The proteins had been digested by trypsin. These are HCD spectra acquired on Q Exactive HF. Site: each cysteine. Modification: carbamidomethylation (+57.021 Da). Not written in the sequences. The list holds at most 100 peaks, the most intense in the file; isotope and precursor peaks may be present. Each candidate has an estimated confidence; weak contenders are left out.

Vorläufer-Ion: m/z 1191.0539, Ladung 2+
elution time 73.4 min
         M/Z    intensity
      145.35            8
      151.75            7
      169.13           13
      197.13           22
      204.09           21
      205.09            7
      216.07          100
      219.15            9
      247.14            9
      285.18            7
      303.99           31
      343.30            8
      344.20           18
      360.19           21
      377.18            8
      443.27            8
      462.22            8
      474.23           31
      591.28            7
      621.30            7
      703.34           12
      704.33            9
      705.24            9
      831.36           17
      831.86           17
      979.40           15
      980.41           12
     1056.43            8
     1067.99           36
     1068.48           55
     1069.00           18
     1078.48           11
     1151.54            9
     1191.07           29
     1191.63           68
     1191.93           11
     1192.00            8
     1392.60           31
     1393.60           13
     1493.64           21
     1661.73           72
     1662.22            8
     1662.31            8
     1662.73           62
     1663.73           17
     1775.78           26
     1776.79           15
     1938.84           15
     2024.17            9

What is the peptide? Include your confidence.
VFPVYNPATGEQVCEVQ[Deamidated]EADK, probability 95%

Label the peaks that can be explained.
internal PV-CO 169.13
internal PV 197.13
a2 219.15
b2 247.14
b3 344.20
internal PVY 360.19
b4 443.27
y4 462.22
internal PVYN 474.23
b6-NH3 703.34
y15 2+ 831.36
y15 2+ 13C 831.86
y8 979.40
y8 13C 980.41
y19 2+ 1067.99
y19 2+ 13C 1068.48
y9 1078.48
y12 1392.60
y12 13C 1393.60
y13 1493.64
y15 1661.73
y15 13C 1662.73
y15 13C2 1663.73
y16 1775.78
y16 13C 1776.79
y17 1938.84